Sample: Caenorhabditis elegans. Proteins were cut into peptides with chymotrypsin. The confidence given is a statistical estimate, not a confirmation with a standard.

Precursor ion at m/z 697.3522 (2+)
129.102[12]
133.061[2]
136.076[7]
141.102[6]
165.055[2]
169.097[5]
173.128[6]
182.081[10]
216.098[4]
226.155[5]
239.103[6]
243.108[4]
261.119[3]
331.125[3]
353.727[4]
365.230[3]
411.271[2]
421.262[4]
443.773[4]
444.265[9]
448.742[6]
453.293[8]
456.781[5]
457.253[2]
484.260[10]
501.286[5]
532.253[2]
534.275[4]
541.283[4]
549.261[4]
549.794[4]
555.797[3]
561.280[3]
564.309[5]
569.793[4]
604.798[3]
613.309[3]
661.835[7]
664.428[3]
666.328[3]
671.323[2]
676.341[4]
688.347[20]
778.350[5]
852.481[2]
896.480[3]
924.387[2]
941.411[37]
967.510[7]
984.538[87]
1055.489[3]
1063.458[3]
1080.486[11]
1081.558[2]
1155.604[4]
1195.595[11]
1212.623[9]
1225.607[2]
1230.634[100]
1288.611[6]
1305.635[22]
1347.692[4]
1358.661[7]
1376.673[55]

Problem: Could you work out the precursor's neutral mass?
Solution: A neutral mass of 1392.690 Da follows from (m/z − 1.00728) × 2.

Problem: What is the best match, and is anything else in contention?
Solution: APKRPRYDNGGY (99%)

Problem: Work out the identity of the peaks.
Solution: y1+ 182.081; y2+ 239.103; y8+ 941.411; y9++ 549.261; y10+ 1225.607; y10++ 613.309; y11++ 661.835; b2+ 169.097; b4+ 453.293; b6++ 353.727; b8+ 984.538; b9++ 549.794; b10+ 1155.604; b11+ 1212.623; y8-NH3+ 924.387; y9-NH3+ 1080.486; y10-NH3++ 604.798; y11-NH3+ 1305.635; b7-NH3+ 852.481; b8-NH3+ 967.510; b8-NH3++ 484.260; b9-NH3+ 1081.558; b9-NH3++ 541.283; b10-NH3++ 569.793; b11-NH3+ 1195.595; a2+ 141.102; p-H2O++ 688.347; int PK 226.155; int PRYD 532.253; imm(Y) 136.076

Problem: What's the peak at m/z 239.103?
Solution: At m/z 239.103: y2+, corresponding to the last 2 residues (GY), charge 1+.

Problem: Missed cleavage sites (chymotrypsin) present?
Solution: No cut occurred after Y7, so the count is 1.

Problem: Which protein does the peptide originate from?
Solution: RNA helicase (ddx-17, Q9XUW5), residues 540 to 551.

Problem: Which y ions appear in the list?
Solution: y1, y2, y8, y9, y10 and y11.